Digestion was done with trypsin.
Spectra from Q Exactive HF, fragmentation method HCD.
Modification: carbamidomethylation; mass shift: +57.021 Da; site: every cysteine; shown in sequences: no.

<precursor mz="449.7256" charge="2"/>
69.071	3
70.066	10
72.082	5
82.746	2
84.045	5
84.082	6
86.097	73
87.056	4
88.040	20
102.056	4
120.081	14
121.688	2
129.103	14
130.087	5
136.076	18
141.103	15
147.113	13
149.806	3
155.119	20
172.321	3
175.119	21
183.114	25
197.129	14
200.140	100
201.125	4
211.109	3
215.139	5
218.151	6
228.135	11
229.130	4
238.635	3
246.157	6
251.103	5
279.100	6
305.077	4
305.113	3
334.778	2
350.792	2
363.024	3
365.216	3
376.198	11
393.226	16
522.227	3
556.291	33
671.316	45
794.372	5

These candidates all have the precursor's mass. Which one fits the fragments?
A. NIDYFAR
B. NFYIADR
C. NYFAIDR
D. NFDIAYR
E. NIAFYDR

Answer: A

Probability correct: 0.99
Ion assignments: 175.119 y1 | 246.157 y2 | 393.226 y3 | 556.291 y4 | 671.316 y5 | 228.135 b2 | 229.130 y2-17 | 376.198 y3-17 | 211.109 b2-17 | 87.056 a1 | 200.140 a2 | 251.103 int DY-28 | 279.100 int DY | 86.097 L/I immonium | 88.040 D immonium | 120.081 F immonium | 136.076 Y immonium